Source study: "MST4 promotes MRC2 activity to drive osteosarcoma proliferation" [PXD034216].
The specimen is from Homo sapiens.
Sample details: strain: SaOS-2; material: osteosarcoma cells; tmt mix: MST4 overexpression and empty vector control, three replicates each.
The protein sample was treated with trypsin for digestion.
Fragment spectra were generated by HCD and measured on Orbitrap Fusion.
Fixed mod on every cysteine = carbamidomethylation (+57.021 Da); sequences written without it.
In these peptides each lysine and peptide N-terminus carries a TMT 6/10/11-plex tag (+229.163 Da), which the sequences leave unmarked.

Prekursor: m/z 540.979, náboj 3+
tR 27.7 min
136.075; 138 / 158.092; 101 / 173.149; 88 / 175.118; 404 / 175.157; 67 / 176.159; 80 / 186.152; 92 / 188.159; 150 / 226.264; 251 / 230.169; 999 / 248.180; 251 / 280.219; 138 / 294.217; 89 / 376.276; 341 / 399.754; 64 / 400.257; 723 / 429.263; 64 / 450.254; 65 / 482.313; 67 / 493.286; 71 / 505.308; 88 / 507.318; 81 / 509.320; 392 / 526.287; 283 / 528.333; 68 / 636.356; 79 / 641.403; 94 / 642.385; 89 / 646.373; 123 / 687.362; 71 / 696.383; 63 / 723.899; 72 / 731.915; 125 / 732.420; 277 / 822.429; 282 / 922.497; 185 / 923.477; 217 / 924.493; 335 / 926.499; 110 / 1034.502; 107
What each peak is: whole tag (230.169); b1++ (294.217); y1 (376.276); b3++ (400.257); b5++ (493.286); y2 (507.318); y3 (636.356); y5 (822.429); y7 (1034.502)
Likeliest peptide: KPN(+0.98)ADEMK (confident)
PTMs: deamidation on N3; Calculated mass: 1619.9161 Da; Intensity explained: 38%; Bonds covered: 5 of 7; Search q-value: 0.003; Protein: Helicase-like transcription factor (HLTF, Q14527); Location: 989-996; Protein's organism: Homo sapiens; Precursor neutral mass: 1619.915 Da